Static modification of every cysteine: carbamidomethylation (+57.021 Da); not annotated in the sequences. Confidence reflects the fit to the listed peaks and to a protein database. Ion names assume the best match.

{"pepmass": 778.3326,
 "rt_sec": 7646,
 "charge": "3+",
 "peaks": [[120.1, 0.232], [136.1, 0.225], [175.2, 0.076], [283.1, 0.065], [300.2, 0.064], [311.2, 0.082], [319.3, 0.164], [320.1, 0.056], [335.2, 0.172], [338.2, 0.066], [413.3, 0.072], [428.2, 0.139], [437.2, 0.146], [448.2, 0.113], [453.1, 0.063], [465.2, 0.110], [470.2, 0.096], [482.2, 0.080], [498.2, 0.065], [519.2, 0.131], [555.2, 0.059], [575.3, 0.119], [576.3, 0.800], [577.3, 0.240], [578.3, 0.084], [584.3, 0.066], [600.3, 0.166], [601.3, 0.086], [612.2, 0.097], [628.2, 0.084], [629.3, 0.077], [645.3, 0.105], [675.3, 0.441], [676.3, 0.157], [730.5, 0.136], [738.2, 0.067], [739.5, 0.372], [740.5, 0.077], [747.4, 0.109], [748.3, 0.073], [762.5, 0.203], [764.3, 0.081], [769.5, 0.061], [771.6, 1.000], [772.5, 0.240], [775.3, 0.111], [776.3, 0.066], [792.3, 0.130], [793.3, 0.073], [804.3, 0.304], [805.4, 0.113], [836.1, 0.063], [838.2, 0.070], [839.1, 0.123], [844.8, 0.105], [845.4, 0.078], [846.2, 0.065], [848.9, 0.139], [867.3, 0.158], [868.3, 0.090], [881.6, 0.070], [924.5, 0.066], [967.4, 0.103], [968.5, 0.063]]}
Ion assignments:
175.2,y1
319.3,y3
448.2,y4
519.2,y5
576.3,y6
675.3,y7
338.2,y7++
804.3,y8
967.4,y9
771.6,y15++
844.8,y16++
335.2,b3
498.2,b4
645.3,b5
792.3,b6
628.2,b5-NH3
775.3,b6-NH3
470.2,a4
120.1,immonium F
136.1,immonium Y
577.3,y6 isotope
676.3,y7 isotope
776.3,b6-NH3 isotope
793.3,b6 isotope
805.4,y8 isotope
968.5,y9 isotope
First choice: YGNYFFPGTGDM[Oxidation]YEVGAESGR
Chance of being right: 0.98
Modifications: oxidation on M12 | Bonds covered: 12 of 20 | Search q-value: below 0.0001 | Protein: Histone deacetylase 3 (Hdac3, O88895) | Protein positions: 195-215 | Precursor neutral mass: 2331.976 Da | Residues the ladder does not order: Y1-N3, P7-M12, S19-G20

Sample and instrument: The sample originates from Mus musculus. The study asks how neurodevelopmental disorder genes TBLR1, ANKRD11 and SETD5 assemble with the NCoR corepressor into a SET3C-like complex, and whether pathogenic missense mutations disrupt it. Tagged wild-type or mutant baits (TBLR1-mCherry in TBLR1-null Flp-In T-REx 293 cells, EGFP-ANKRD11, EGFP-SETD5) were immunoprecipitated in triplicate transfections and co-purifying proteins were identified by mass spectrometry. Proteins were subjected to digestion with trypsin. Fragmentation: HCD. Fragments were measured at unit resolution, so match them within 0.5 m/z.